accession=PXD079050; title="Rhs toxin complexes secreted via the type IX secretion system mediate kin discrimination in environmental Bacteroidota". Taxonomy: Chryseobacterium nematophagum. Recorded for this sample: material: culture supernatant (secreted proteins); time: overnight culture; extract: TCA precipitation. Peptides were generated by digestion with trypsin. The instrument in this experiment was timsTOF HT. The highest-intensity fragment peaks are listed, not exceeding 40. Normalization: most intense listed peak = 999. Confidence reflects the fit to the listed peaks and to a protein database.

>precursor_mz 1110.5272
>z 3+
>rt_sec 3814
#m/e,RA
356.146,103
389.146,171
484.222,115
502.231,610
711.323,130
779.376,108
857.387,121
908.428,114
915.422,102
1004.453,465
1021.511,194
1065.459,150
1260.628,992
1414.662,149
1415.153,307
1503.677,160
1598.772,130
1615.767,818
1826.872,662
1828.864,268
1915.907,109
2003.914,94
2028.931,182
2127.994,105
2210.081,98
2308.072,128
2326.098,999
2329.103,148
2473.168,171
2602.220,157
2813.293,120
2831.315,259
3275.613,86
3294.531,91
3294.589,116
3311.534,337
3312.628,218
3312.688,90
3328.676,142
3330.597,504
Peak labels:
  779.38 y7
  908.43 y8
  1021.51 y9
  1260.63 y12
  1615.77 y15
  1826.87 y17
  2028.93 y19
  2127.99 y20
  2326.10 y22
  2473.17 y23
  1414.66 y27(2+)
  389.15 b3
  502.23 b4
  857.39 b8
  1004.45 b9
  1503.68 b14
  1598.77 y15-NH3
  2308.07 y22-H2O
  484.22 b4-H2O
  356.15 int PEE
  1415.15 y27(2+) M+1
What it could be: {"EQMIPSGNFPTVDSPNPEEPAALEMAMDLAK": 0.90}
Molecular formula: C143H225N35O50S3
Backbone bonds with an ion: 12 of 30
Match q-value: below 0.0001
Precursor neutral mass: 3328.560 Da
Order not shown by the fragments: E1-M3, P5-N8, P10-T11, D13-S14, P15-N16, P17-E19, P20-A22, M25-K31